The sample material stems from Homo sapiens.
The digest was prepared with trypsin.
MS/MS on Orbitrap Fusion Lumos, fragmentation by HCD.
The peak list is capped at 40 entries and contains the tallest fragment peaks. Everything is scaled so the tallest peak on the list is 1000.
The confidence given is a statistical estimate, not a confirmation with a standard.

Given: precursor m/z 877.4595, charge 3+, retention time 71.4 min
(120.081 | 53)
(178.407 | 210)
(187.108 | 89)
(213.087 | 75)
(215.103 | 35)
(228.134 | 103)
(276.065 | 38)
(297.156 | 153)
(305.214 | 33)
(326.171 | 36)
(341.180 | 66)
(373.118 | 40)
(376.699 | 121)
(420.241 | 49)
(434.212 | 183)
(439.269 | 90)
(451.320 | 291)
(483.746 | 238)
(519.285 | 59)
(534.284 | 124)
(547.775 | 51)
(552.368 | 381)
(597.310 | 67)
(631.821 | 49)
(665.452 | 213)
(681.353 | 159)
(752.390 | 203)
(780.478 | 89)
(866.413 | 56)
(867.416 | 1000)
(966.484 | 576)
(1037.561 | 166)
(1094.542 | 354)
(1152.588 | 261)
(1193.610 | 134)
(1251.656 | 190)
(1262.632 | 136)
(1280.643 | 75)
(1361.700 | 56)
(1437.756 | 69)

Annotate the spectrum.
451.32: y1
552.37: y2
665.45: y3
780.48: y4
439.27: y5²⁺
1037.56: y6
519.29: y6²⁺
1152.59: y7
1251.66: y8
1437.76: y10
420.24: b1
534.28: b2
681.35: b3
752.39: b4
867.42: b5
966.48: b6
1094.54: b7
1193.61: b8
1280.64: b9
1262.63: b9-H2O
1361.70: b10-H2O
187.11: int. VS
213.09: int. PD
215.10: int. DV
228.13: int. VQ
276.07: int. DC[Carbamidomethyl]
326.17: int. PDL
373.12: int. DC[Carbamidomethyl]P
120.08: Imm-F
305.21: intact tag

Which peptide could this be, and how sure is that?
[TMTpro]-DNFADVQVSVVDC[Carbamidomethyl]PDLTK[TMTpro], confident

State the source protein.
Ester hydrolase C11orf54 (C11orf54, Q9H0W9), residues 26 to 43.